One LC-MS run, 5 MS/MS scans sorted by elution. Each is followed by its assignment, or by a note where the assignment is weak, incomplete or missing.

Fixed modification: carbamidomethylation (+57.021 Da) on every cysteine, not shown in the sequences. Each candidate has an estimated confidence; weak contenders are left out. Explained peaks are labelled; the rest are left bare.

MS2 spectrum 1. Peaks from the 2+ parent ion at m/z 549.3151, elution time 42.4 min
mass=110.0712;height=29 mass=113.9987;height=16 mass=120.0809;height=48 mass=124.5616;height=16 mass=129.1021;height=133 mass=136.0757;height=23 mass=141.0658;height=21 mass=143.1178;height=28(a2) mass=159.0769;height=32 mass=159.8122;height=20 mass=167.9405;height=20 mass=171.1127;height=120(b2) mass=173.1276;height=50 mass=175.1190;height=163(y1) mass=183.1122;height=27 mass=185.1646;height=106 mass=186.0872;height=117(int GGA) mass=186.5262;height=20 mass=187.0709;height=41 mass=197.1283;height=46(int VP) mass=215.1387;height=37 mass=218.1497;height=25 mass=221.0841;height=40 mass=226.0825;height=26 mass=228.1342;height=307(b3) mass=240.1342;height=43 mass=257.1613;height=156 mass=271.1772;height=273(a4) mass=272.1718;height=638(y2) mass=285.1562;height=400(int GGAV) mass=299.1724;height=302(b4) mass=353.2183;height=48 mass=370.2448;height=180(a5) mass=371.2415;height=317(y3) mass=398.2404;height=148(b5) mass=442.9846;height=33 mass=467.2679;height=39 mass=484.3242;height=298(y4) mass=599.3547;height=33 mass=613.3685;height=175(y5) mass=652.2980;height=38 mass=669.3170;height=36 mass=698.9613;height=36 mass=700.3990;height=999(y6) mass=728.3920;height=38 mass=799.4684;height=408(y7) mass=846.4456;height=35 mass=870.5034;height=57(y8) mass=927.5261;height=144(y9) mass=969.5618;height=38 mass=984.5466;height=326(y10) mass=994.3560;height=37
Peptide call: IGGAVSELVPR (strong)
Calculated mass: 1096.6241 Da | Precursor error: -7.7 ppm | Observed mass: 1096.616 Da | Order not shown by the fragments: none

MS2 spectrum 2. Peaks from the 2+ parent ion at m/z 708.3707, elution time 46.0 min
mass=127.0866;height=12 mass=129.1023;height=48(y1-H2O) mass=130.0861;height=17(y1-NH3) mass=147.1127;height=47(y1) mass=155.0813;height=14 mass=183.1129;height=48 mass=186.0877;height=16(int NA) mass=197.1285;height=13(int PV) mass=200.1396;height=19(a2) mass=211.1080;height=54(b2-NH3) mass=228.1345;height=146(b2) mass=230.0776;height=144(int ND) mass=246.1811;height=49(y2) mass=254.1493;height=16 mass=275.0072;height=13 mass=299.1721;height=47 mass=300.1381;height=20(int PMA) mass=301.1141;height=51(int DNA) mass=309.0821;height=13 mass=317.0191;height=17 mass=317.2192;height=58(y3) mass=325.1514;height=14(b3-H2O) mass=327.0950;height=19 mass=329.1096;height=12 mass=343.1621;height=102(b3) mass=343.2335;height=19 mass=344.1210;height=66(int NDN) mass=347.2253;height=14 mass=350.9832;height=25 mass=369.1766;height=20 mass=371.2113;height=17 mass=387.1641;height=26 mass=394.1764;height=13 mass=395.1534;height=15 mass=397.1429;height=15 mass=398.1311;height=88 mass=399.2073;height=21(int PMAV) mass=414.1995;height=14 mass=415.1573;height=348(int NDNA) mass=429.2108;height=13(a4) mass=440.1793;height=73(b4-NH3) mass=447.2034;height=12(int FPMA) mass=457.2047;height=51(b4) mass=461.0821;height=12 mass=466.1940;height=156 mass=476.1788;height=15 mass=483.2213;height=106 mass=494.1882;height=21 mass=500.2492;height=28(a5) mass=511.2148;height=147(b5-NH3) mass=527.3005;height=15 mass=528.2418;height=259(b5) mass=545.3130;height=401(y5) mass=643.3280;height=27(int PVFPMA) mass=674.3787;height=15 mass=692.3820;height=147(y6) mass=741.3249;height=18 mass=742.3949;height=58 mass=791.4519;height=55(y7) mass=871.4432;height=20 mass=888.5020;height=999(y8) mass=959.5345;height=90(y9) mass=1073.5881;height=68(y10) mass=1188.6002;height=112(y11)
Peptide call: INDNAPVFPMAVK (very strong)
Calculated mass: 1414.7279 Da | Precursor error: -0.7 ppm | Observed mass: 1414.727 Da | Order not shown by the fragments: I1-N2, P9-M10

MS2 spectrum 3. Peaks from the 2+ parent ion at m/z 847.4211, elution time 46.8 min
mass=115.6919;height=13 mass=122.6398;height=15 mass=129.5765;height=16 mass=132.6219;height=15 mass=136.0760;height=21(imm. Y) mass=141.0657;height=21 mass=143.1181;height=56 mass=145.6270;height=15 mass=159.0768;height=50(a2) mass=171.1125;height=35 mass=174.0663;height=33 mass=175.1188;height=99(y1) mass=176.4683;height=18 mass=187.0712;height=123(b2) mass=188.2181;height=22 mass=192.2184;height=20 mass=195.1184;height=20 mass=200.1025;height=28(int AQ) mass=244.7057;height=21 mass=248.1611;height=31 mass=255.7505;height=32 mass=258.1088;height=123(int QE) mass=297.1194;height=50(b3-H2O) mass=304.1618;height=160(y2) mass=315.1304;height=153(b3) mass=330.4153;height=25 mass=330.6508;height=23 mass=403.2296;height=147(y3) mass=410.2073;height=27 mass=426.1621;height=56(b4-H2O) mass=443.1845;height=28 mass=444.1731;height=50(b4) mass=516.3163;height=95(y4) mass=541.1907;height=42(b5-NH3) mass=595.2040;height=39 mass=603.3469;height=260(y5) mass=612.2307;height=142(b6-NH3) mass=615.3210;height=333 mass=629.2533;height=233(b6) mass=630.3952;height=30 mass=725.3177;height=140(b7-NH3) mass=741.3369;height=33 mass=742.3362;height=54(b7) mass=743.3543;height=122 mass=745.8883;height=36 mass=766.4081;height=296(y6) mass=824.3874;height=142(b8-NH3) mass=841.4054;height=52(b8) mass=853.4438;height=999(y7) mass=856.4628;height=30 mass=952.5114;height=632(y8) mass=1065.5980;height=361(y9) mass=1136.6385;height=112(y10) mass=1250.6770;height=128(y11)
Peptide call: DAQENALVSYSLVER (very strong)
Calculated mass: 1692.8319 Da | Precursor error: -2.5 ppm | Observed mass: 1692.828 Da | Order not shown by the fragments: D1-A2

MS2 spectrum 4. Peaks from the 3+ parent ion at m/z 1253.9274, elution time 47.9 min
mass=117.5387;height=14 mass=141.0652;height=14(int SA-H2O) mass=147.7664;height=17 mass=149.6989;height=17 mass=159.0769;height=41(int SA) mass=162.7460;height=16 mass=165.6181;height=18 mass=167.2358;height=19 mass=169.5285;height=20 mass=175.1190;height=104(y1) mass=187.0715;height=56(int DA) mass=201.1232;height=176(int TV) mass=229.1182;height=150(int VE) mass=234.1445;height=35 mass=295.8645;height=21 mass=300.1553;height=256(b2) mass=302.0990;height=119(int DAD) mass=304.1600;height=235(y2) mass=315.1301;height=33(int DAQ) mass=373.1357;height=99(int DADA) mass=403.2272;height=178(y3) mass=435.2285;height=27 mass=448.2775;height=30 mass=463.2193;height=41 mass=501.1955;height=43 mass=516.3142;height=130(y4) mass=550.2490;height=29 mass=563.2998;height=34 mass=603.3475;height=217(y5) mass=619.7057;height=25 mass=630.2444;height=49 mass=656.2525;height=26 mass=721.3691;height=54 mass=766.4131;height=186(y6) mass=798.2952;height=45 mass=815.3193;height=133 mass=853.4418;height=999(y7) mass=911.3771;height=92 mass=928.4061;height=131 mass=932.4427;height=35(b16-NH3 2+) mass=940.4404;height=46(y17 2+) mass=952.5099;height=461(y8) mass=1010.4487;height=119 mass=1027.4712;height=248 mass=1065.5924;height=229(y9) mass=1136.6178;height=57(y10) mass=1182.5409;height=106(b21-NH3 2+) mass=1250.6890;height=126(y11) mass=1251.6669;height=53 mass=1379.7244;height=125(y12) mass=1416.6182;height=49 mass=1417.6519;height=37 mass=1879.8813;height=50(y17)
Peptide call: [Acetyl]-KENNPPGCHIFTVSAWDADAQENALVSYSLVER (strong)
Calculated mass: 3758.7635 Da | Precursor error: -0.8 ppm | Observed mass: 3758.760 Da | Order not shown by the fragments: K1-E2, N3-W16, D17-Q21

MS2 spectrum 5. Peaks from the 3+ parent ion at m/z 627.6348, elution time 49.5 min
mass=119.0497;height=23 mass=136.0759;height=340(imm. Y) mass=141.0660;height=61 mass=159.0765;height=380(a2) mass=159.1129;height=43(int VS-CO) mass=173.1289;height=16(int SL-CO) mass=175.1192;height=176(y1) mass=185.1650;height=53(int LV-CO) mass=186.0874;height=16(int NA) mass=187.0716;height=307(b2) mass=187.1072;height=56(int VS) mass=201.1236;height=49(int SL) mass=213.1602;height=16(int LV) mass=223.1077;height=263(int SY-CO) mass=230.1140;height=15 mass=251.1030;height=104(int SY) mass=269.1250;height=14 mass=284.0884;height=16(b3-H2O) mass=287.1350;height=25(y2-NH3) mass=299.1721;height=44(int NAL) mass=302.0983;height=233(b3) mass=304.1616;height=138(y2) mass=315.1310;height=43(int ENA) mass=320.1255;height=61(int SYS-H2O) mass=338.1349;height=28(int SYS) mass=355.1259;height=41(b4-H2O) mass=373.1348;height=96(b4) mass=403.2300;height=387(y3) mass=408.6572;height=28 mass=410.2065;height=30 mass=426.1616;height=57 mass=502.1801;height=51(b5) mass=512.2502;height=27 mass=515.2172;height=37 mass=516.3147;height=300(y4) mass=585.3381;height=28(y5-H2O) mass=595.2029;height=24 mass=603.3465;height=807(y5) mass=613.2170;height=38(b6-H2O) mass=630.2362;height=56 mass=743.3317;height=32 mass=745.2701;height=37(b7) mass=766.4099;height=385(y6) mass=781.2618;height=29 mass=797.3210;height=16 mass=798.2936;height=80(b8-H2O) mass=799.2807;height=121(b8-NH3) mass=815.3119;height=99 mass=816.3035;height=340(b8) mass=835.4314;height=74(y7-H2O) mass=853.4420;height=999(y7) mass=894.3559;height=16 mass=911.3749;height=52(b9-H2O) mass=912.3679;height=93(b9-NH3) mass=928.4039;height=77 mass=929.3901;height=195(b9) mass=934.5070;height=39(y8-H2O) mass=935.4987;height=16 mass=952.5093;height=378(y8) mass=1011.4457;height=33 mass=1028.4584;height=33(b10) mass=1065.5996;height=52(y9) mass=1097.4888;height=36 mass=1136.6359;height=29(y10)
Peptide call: DADAQ[Deamidated]ENALVSYSLVER (moderate); else DADAQEN[Deamidated]ALVSYSLVER (very weak)
The fragments leave the site open.
Observed mass: 1879.883 Da

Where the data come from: The specimen is from Homo sapiens. Note that fragmentation was by HCD.